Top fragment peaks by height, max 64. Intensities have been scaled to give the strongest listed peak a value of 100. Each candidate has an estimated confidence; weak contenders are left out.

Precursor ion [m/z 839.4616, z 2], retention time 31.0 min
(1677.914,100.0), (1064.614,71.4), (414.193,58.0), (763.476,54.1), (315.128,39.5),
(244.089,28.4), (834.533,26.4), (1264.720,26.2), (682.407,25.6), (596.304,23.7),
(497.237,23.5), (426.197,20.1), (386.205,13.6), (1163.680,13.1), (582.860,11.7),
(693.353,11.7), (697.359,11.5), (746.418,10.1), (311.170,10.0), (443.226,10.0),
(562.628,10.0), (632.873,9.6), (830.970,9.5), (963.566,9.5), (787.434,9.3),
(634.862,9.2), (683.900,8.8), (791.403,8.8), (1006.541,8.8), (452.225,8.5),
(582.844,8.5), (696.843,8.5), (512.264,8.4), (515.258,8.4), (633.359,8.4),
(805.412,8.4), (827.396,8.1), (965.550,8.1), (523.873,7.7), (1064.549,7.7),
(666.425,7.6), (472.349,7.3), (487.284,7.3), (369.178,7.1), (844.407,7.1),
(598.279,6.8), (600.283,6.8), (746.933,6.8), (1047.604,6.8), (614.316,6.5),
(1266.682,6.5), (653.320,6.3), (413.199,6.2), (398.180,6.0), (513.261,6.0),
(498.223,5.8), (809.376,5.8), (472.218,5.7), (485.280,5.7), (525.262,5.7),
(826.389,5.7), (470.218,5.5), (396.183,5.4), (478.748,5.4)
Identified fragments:
- 244.089: b3
- 315.128: b4
- 386.205: a5
- 396.183: b5-H2O
- 414.193: b5
- 472.349: y4
- 497.237: b6-H2O
- 596.304: b7-H2O
- 614.316: b7
- 632.873: y12(2+)
- 653.320: b14(2+)
- 666.425: y6
- 682.407: y13(2+)
- 697.359: b8-H2O
- 746.418: y15(2+)
- 763.476: y7
- 826.389: b9-H2O
- 834.533: y8
- 844.407: b9
- 963.566: y9
- 1047.604: y10-NH3
- 1064.614: y10
- 1163.680: y11
- 1264.720: y12
- 1677.914: prec
Leading candidate: DAGAVTVTEAPHGVLLK (confidence 99%)
Elemental formula: C74H124N20O24 | Theoretical neutral mass: 1676.9097 Da | Precursor mass error: -0.6 ppm | Cleavages seen: 12 of 16 | Protein match: Superoxide dismutase [Cu-Zn] (sodC, P20379) | Taxon: Caulobacter vibrioides | Neutral mass: 1676.909 Da

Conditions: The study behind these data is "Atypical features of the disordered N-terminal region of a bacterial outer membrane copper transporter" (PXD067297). Sample: Caulobacter vibrioides NA1000. Sample details: strain: NA1000; medium: PYE. Proteolysis: trypsin. The spectra were recorded on timsTOF Pro.